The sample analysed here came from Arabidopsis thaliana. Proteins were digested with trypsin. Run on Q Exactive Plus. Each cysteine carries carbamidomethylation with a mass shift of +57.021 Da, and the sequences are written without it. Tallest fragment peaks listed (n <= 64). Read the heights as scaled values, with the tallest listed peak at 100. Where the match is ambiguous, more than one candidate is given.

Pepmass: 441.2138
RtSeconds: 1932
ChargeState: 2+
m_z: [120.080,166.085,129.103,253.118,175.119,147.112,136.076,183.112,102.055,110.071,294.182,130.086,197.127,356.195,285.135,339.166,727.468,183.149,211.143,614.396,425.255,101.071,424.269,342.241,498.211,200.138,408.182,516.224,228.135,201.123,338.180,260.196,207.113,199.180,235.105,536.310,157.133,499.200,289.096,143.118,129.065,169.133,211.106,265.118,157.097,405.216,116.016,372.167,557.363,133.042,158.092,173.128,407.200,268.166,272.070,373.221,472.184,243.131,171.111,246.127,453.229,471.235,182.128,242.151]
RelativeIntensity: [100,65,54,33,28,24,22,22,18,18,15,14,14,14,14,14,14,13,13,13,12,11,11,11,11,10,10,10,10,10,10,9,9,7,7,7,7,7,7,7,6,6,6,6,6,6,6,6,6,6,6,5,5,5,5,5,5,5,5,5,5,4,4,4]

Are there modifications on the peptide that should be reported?
No.

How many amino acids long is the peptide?
Peptide length = 7 residues.

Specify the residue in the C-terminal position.
F, that is, phenylalanine.

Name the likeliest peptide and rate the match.
QVQCISF, 0.95

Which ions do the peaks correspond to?
ion	m/z
a1	101.07
immonium F	120.08
immonium C(cam)	133.04
y1	166.09
a2	200.14
b2-NH3	211.11
b2	228.14
y2-H2O	235.11
y2	253.12
b3-H2O	338.18
b3-NH3	339.17
b3	356.20
b4-H2O	498.21
b4-NH3	499.20
b4	516.22

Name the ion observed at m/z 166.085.
At m/z 166.085 the ion is y1, which denotes the last residue (F), charge 1+.

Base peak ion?
What appears at m/z 120.080 is immonium F, namely the immonium ion of phenylalanine.

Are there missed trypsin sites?
Missed sites: 0.

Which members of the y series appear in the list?
y1 and y2.